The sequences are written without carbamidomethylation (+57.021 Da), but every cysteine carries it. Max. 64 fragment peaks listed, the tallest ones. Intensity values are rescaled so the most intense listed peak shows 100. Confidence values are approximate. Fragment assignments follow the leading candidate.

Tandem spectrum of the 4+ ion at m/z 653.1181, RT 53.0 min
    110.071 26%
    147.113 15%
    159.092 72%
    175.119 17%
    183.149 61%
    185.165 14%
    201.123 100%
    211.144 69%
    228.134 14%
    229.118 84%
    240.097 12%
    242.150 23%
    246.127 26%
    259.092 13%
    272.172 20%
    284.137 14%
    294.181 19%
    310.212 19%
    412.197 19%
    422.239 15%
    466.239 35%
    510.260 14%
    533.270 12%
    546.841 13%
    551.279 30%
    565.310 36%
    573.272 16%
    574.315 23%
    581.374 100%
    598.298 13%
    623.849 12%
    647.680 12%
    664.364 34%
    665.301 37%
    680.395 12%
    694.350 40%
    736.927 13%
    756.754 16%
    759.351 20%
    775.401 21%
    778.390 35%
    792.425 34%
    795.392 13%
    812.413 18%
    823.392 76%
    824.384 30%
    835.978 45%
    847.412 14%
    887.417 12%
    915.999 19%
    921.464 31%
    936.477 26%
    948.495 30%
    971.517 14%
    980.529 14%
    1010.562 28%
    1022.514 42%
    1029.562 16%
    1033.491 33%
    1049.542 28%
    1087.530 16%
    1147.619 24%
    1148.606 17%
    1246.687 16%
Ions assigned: 175.119 y1, 272.172 y2, 581.374 y5, 1010.562 y9, 1147.619 y10, 574.315 y10^2, 1246.687 y11, 623.849 y11^2, 680.395 y12^2, 736.927 y13^2, 835.978 y15^2, 915.999 y16^2, 1029.562 y18^2, 756.754 y20^3, 229.118 b2, 565.310 y10-18^2, 971.517 y17-17^2, 201.123 a2, 310.212 PLV internal, 598.298 PLVQC internal, 110.071 immonium H
Top hit: DLLPLVQCPTLIVHGEKDPLVPR (prob. 0.99)
PTMs: only the fixed ones; Calculated mass: 2608.4411 Da; Precursor error: +0.8 ppm; Explained intensity: 36%; Taxon: Bos taurus; Neutral mass: 2608.443 Da

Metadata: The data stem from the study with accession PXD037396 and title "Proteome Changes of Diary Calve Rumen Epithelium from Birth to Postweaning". Species of origin: Bos taurus. Sample conditions: strain: Holstein; material: rumen epithelium. Proteolysis: trypsin. Tandem mass spectra were obtained on Q Exactive HF by means of HCD fragmentation.